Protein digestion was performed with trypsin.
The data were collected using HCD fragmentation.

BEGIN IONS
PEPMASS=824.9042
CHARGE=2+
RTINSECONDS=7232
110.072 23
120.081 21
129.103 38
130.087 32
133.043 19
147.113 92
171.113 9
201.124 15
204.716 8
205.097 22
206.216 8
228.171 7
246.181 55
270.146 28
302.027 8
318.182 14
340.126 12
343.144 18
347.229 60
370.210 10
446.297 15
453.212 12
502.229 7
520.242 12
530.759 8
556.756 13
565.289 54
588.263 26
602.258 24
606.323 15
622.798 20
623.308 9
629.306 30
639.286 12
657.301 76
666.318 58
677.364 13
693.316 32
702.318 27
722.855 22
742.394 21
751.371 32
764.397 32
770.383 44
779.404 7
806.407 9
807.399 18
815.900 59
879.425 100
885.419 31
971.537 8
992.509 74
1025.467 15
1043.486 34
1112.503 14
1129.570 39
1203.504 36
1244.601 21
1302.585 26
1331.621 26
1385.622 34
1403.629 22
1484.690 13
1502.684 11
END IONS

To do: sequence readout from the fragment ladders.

From precursor m/z 824.9042 and charge 2+, the neutral mass comes to 1647.794 Da.

y series | from C-terminus | start H2O + H+ (19.018):
y1 147.113: +128.095 = K
y2 246.181: +99.068 = V
y3 347.229: +101.048 = T
y4 446.297: +99.068 = V
y5 606.323: +160.026 = C(+57.02)
y6 677.364: +71.041 = A
y7 764.397: +87.033 = S
y8 879.425: +115.028 = D
y9 992.509: +113.084 = L/I
y10 1129.570: +137.061 = H
y11 1244.601: +115.031 = D
y12 1331.621: +87.020 = S
From the final y ion to the whole peptide (MH+): 317.18 = residues left unassigned

b series, N-terminal end first, starting from the mass of a proton (1.007):
b2 205.097: +204.090 = a gap that fits F + G (order open)
b3 318.182: +113.085 = L/I
b5 520.242: +202.060 = a gap that fits A + M, or D + S (order open)
b6 657.301: +137.059 = H
b7 770.383: +113.082 = L/I
b8 885.419: +115.036 = D
b10 1043.486: +158.067 = a gap that fits A + S, or G + T (order open)
b11 1203.504: +160.018 = C(+57.02)
b12 1302.585: +99.081 = V
b13 1403.629: +101.044 = T
b14 1502.684: +99.055 = V
Spacing between the final b ion and MH+ minus water: 128.11 = K

What the steps support is [gap 204.090]LSDHLDSAC(+57.02)VTVK; they leave the rest open. Read L as L or I.

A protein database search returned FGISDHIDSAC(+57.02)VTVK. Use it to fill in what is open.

The gap of 204.090 is FG, calculated 204.090.
Whole peptide: calculated 1647.793 Da, measured 1647.794.

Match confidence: 0.99
Fragment assignments: 147.113 is y1, 246.181 is y2, 347.229 is y3, 446.297 is y4, 606.323 is y5, 677.364 is y6, 764.397 is y7, 879.425 is y8, 992.509 is y9, 1129.570 is y10, 565.289 is y10++, 1244.601 is y11, 622.798 is y11++, 1331.621 is y12, 666.318 is y12++, 722.855 is y13++, 751.371 is y14++, 205.097 is b2, 318.182 is b3, 520.242 is b5, 657.301 is b6, 770.383 is b7, 885.419 is b8, 1043.486 is b10, 1203.504 is b11, 602.258 is b11++, 1302.585 is b12, 1403.629 is b13, 702.318 is b13++, 1502.684 is b14, 129.103 is y1-H2O, 130.087 is y1-NH3, 228.171 is y2-H2O, 502.229 is b5-H2O, 639.286 is b6-H2O, 1025.467 is b10-H2O, 1385.622 is b13-H2O, 693.316 is b13-H2O++, 1484.690 is b14-H2O, 629.306 is a6, 742.394 is a7, 815.900 is precursor-H2O++, 171.113 is internal-GI, 201.124 is internal-IS, 340.126 is internal-SDH, 453.212 is internal-ISDH, 110.072 is Imm-H, 120.081 is Imm-F, 133.043 is Imm-C(cam)